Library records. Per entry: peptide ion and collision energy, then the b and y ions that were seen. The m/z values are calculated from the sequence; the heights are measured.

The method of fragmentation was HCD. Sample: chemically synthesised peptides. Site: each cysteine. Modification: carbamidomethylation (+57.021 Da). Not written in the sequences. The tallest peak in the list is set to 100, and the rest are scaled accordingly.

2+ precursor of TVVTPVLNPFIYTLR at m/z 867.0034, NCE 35
mz:175.119 int:32 [y1+]
mz:201.123 int:100 [b2+]
mz:300.192 int:22 [b3+]
mz:401.239 int:11 [b4+]
mz:552.314 int:9 [y4+]
mz:666.887 int:4 [y11++]
mz:812.466 int:5 [y6+]
mz:909.519 int:37 [y7+]
mz:1023.562 int:28 [y8+]
mz:1136.646 int:18 [y9+]
mz:1332.767 int:52 [y11+]
mz:1433.815 int:13 [y12+]

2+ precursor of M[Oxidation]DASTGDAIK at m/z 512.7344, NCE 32
mz:147.113 int:40 [y1+]
mz:260.197 int:13 [y2+]
mz:263.070 int:71 [b2+]
mz:331.234 int:24 [y3+]
mz:334.107 int:40 [b3+]
mz:421.139 int:3 [b4+]
mz:446.261 int:6 [y4+]
mz:503.282 int:32 [y5+]
mz:604.330 int:42 [y6+]
mz:691.362 int:100 [y7+]
mz:762.399 int:62 [y8+]
mz:877.426 int:35 [y9+]

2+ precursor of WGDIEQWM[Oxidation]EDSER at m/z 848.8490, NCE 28
mz:175.119 int:24 [y1+]
mz:244.108 int:14 [b2+]
mz:304.162 int:4 [y2+]
mz:359.135 int:93 [b3+]
mz:391.194 int:45 [y3+]
mz:472.219 int:22 [b4+]
mz:506.221 int:32 [y4+]
mz:601.262 int:26 [b5+]
mz:635.263 int:54 [y5+]
mz:729.320 int:25 [b6+]
mz:782.299 int:41 [y6+]
mz:915.400 int:4 [b7+]
mz:968.378 int:100 [y7+]
mz:1062.435 int:9 [b8+]
mz:1096.436 int:70 [y8+]
mz:1191.478 int:3 [b9+]
mz:1225.479 int:95 [y9+]
mz:1306.505 int:4 [b10+]
mz:1338.563 int:18 [y10+]
mz:1453.590 int:9 [y11+]
mz:1510.611 int:16 [y12+]

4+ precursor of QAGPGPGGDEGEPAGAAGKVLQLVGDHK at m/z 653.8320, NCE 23
mz:147.113 int:1 [y1+]
mz:200.103 int:3 [b2+]
mz:257.124 int:2 [b3+]
mz:284.172 int:5 [y2+]
mz:334.690 int:1 [y6++]
mz:354.177 int:1 [b4+]
mz:411.199 int:5 [b5+]
mz:456.220 int:1 [y4+]
mz:464.937 int:1 [y14+++]
mz:508.251 int:1 [b6+]
mz:520.967 int:100 [y16+++]
mz:555.289 int:2 [y5+]
mz:563.981 int:1 [y17+++]
mz:565.273 int:2 [b7+]
mz:582.988 int:3 [y18+++]
mz:622.294 int:3 [b8+]
mz:626.002 int:1 [y19+++]
mz:632.872 int:4 [y12++]
mz:664.345 int:1 [y20+++]
mz:668.391 int:4 [y13++]
mz:683.352 int:1 [y21+++]
mz:696.902 int:17 [y14++]
mz:702.359 int:1 [y22+++]
mz:732.420 int:7 [y15++]
mz:734.710 int:5 [y23+++]
mz:737.321 int:3 [b9+]
mz:780.946 int:51 [y16++]
mz:786.068 int:2 [y25+++]
mz:805.075 int:3 [y26+++]
mz:845.468 int:1 [y17++]
mz:866.364 int:4 [b10+]
mz:873.979 int:9 [y18++]
mz:923.385 int:4 [b11+]
mz:1052.428 int:15 [b12+]

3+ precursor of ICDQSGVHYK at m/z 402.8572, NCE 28
mz:147.113 int:19 [y1+]
mz:224.121 int:8 [y3++]
mz:273.655 int:2 [y4++]
mz:274.122 int:19 [b2+]
mz:302.166 int:3 [y5++]
mz:310.176 int:48 [y2+]
mz:345.682 int:6 [y6++]
mz:389.149 int:7 [b3+]
mz:409.711 int:6 [y7++]
mz:447.235 int:48 [y3+]
mz:449.198 int:2 [b8++]
mz:467.225 int:20 [y8++]
mz:517.208 int:4 [b4+]
mz:546.303 int:10 [y4+]
mz:547.240 int:100 [y9++]
mz:603.325 int:42 [y5+]
mz:661.261 int:1 [b6+]
mz:690.357 int:72 [y6+]
mz:760.329 int:1 [b7+]
mz:818.416 int:18 [y7+]
mz:933.442 int:12 [y8+]

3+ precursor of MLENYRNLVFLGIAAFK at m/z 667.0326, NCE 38
mz:147.113 int:100 [y1+]
mz:245.132 int:59 [b2+]
mz:294.181 int:91 [y2+]
mz:365.218 int:58 [y3+]
mz:436.255 int:45 [y4+]
mz:461.216 int:20 [b7++]
mz:606.361 int:65 [y6+]
mz:719.445 int:42 [y7+]
mz:813.462 int:21 [y14++]
mz:866.513 int:52 [y8+]
mz:921.425 int:61 [b7+]
mz:1034.509 int:44 [b8+]
mz:1133.577 int:29 [b9+]

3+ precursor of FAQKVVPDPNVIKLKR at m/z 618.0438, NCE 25
mz:175.119 int:13 [y1+]
mz:219.113 int:4 [b2+]
mz:303.214 int:2 [y2+]
mz:329.242 int:3 [y5++]
mz:347.171 int:7 [b3+]
mz:378.776 int:2 [y6++]
mz:416.298 int:4 [y3+]
mz:475.266 int:3 [b4+]
mz:484.324 int:100 [y8++]
mz:544.393 int:6 [y4+]
mz:548.793 int:4 [b10++]
mz:574.335 int:13 [b5+]
mz:590.364 int:32 [y10++]
mz:598.327 int:4 [b11++]
mz:639.898 int:23 [y11++]
mz:657.477 int:12 [y5+]
mz:673.403 int:12 [b6+]
mz:689.432 int:15 [y12++]
mz:753.480 int:10 [y13++]
mz:756.545 int:3 [y6+]
mz:885.483 int:24 [b8+]

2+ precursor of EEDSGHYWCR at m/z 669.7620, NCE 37
mz:175.119 int:50 [y1+]
mz:335.150 int:26 [y2+]
mz:411.179 int:30 [y5++]
mz:439.690 int:7 [y6++]
mz:483.206 int:11 [y7++]
mz:521.229 int:75 [y3+]
mz:684.292 int:100 [y4+]
mz:821.351 int:37 [y5+]
mz:878.373 int:28 [y6+]
mz:965.405 int:45 [y7+]
mz:1080.432 int:28 [y8+]